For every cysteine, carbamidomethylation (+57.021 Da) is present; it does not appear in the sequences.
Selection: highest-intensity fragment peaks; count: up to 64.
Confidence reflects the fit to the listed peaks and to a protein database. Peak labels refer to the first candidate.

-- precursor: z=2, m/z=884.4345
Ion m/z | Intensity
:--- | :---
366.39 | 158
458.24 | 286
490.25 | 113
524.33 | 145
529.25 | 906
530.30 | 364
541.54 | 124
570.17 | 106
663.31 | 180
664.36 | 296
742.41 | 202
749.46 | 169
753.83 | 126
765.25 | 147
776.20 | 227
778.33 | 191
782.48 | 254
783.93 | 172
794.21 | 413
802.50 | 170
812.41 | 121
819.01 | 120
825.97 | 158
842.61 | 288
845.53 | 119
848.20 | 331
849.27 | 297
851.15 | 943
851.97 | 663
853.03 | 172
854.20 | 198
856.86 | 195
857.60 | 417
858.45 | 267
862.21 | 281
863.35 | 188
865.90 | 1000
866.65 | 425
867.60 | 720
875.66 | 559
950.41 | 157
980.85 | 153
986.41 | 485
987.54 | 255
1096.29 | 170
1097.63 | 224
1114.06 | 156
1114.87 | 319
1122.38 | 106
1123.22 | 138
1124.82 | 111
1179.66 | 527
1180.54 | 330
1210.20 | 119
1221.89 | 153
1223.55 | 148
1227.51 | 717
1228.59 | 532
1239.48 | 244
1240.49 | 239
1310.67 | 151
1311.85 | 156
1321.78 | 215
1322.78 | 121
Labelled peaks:
458.24  y4
529.25  y5 +A
742.41  y7 +NV
857.60  y8 +D
986.41  y9 +E
1227.51  y11 +LQ
782.48  b7
1310.67  b12
524.33  b5-17
875.66  p-18^2+
530.30  y5 isotope
858.45  y8 isotope
987.54  y9 isotope
1228.59  y11 isotope
1311.85  b12 isotope
Call: LVDNVLQEDNVAD[Dehydrated]GER (prob. 65%); else LVDNVLQEDNVADGE[Dehydrated]R (prob. 25%)
The doubt is over which residue is modified.
Protein: Ricin B lectin domain-containing protein (M408DRAFT_328562, A0A0C2XL12)
Species: Serendipita vermifera
Measured neutral mass: 1766.854 Da

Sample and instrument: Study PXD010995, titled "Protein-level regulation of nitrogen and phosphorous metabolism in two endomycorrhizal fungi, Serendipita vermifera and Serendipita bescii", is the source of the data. The specimen is from Serendipita vermifera MAFF 305830. The digest was prepared with trypsin. Fragments were measured at unit resolution, so match them within 0.5 m/z.